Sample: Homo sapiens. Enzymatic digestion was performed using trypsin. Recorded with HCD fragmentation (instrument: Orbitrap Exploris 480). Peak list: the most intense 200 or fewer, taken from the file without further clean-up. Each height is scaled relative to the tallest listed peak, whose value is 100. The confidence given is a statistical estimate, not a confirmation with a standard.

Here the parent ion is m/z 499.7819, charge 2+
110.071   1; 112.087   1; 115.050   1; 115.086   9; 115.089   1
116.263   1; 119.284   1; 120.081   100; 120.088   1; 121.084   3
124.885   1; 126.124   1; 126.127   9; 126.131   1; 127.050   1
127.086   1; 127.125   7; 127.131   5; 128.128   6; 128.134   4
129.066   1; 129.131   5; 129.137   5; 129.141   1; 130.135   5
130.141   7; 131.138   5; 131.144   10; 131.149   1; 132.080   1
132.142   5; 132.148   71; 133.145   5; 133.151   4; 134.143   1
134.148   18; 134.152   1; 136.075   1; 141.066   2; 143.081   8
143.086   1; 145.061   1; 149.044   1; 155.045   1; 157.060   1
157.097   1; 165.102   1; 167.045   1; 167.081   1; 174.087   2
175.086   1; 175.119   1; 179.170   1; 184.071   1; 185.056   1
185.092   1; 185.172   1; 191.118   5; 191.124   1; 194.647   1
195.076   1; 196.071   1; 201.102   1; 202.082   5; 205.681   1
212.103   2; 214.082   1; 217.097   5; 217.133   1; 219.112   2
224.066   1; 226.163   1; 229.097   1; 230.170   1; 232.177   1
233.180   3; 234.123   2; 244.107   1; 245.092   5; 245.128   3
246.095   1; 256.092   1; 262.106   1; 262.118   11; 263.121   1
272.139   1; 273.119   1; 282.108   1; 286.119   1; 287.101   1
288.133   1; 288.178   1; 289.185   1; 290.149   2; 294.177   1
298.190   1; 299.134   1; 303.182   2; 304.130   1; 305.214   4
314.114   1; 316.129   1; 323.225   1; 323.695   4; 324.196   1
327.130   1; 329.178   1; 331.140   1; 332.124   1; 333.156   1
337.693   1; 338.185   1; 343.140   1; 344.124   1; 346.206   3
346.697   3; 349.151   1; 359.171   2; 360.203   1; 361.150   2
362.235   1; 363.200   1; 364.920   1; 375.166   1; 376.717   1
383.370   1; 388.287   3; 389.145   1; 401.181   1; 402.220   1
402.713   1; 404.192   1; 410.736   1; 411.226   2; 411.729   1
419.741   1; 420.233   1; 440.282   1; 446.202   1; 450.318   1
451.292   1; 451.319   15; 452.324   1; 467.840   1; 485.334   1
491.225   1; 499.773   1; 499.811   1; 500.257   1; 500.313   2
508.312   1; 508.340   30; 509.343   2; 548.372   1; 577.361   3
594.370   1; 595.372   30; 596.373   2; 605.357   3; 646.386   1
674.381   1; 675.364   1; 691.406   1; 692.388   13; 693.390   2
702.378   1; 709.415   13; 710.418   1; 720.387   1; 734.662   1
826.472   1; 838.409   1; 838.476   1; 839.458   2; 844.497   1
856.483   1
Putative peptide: AAFNSGK(tmtpro)
P(correct): 98%
Modified residues: a TMTpro tag on K7
Chemical formula: C38[13C]7H72N10[15N]2O13
Theoretical neutral mass: 997.5517 Da
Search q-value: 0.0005
Protein's organism: Homo sapiens
Order not fixed by the main ion series: none
Peak annotations: 120.08: imm. F, 132.15: tag reporter, 595.37: y3+, 508.34: y2+, 134.15: tag reporter, 451.32: y1+, 709.42: y4+, 692.39: y4-NH3+, 262.12: int(FN), 131.14: tag reporter, 126.13: tag reporter, 115.09: a2+, 143.08: b2+, 130.14: tag reporter, 127.13: tag reporter, 128.13: tag reporter, 133.15: tag reporter, 132.14: tag reporter, 202.08: int(NS), 129.14: tag reporter, 131.14: tag reporter, 130.14: tag reporter, 129.13: tag reporter, 191.12: int(AF-CO), 127.13: tag reporter, 128.13: tag reporter, 305.21: whole tag, 133.15: tag reporter, 346.21: y4-H2O++, 577.36: y3-H2O+, 121.08: imm. F isotope, 346.70: y4-NH3++, 174.09: int(NS-CO), 839.46: y5-NH3+, 234.12: int(FN-CO), 596.37: y3+ isotope, 509.34: y2+ isotope, 290.15: b3+, 219.11: int(AF), 693.39: y4-NH3+ isotope, 691.41: y4-H2O+, 710.42: y4+ isotope, 856.48: y5+, 145.06: int(SG), 452.32: y1+ isotope, 349.15: int(FNS), 272.14: b3-H2O+, 420.23: y5-NH3++, 333.16: int(AFN), 331.14: int(FNS-H2O), 419.74: y5-H2O++, 838.48: y5-H2O+, 404.19: b4+, 184.07: int(NS-H2O), 126.12: tag reporter, 127.05: int(SG-H2O), 263.12: int(FN) isotope, 134.15: tag reporter, 491.23: b5+, 129.14: tag reporter, 126.13: tag reporter, 131.15: tag reporter, 134.14: tag reporter